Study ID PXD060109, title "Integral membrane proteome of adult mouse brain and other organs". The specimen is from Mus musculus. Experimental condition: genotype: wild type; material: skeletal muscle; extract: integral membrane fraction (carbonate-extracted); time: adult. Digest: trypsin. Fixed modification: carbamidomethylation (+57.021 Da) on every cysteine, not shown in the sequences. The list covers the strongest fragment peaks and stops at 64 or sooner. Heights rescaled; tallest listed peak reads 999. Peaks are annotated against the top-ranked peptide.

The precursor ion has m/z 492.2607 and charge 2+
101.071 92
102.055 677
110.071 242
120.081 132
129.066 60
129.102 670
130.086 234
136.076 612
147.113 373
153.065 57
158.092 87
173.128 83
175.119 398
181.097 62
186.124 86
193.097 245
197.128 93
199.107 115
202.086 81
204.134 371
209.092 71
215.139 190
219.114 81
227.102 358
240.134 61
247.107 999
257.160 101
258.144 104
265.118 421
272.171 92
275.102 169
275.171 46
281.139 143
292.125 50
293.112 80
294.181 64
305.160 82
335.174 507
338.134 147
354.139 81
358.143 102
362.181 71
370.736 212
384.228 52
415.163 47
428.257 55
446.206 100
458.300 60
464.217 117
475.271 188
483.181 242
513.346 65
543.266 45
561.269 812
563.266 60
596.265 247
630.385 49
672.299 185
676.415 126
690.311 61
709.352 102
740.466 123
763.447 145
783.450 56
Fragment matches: 147.113 -> y1 +K, 275.171 -> y2 +Q, 630.385 -> y5 +EIL, 384.228 -> y6^2 +H, 354.139 -> b3 +S[+27.9949]TH, 483.181 -> b4 +E, 596.265 -> b5 +I, 709.352 -> b6 +L, 129.102 -> y1-H2O, 130.086 -> y1-NH3, 257.160 -> y2-H2O, 258.144 -> y2-NH3, 101.071 -> Imm-Q, 102.055 -> Imm-E, 110.071 -> Imm-H
Possible sequences:
1. S[+27.9949]THEILQK 0.15
2. [+27.9949]-STHEILQK 0.15
3. ST[+27.9949]HEILQK 0.10
Neutral mass: 982.507 Da